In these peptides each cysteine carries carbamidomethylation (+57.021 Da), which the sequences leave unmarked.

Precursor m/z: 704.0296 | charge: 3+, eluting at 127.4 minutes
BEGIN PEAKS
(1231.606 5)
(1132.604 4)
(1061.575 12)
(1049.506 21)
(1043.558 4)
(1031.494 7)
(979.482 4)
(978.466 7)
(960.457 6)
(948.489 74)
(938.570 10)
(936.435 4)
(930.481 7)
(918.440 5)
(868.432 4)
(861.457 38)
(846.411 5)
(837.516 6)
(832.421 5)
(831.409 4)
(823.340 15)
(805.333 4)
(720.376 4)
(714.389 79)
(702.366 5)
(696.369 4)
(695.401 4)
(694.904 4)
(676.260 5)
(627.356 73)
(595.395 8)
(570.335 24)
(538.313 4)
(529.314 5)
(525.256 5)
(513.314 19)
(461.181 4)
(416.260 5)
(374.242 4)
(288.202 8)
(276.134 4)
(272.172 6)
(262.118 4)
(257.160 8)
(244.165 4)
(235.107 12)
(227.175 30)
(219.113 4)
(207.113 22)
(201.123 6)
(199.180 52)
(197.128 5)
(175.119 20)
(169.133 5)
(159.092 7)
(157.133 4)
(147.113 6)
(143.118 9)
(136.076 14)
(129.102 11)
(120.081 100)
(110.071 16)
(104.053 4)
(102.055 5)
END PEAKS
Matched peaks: 175.119 -> y1+ +R, 288.202 -> y2+ +L, 416.260 -> y4+ +GA, 513.314 -> y5+ +P, 257.160 -> y5++, 570.335 -> y6+ +G, 627.356 -> y7+ +G, 714.389 -> y8+ +S, 861.457 -> y9+ +F, 948.489 -> y10+ +S, 1061.575 -> y11+ +L, 1132.604 -> y12+ +A, 227.175 -> b2+ +LI, 374.242 -> b3+ +F, 720.376 -> b7+, 978.466 -> b10+ +GSN, 1049.506 -> b11+ +A, 930.481 -> y10-H2O+, 1043.558 -> y11-H2O+, 831.409 -> y18-H2O++, 702.366 -> b7-H2O+, 846.411 -> b9-H2O+, 960.457 -> b10-H2O+, 1031.494 -> b11-H2O+, 1231.606 -> b13-H2O+, 199.180 -> a2+, 201.123 -> LS internal, 207.113 -> SF-CO internal, 235.107 -> SF internal, 262.118 -> FGG internal, 104.053 -> M immonium, 120.081 -> F immonium
Proposed peptide: LIFGGTMGSNALSFSGGPGALR
P(correct): 0.99
Also possible: none in contention
Chemical formula: C93H148N26O28S; Calculated monoisotopic mass: 2109.0677 Da; Error: -0.3 ppm; Intensity explained: 77%; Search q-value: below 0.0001; Protein: Keratin, type II cytoskeletal 7 (Krt7, Q9DCV7); Residues whose order the peaks leave open: G4-M7, G8-N10, G19-A20

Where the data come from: The analysed material came from Mus musculus. Recorded for this sample: genotype: wild type; material: lung; extract: integral membrane fraction (carbonate-extracted); time: adult. Proteolysis was carried out with trypsin.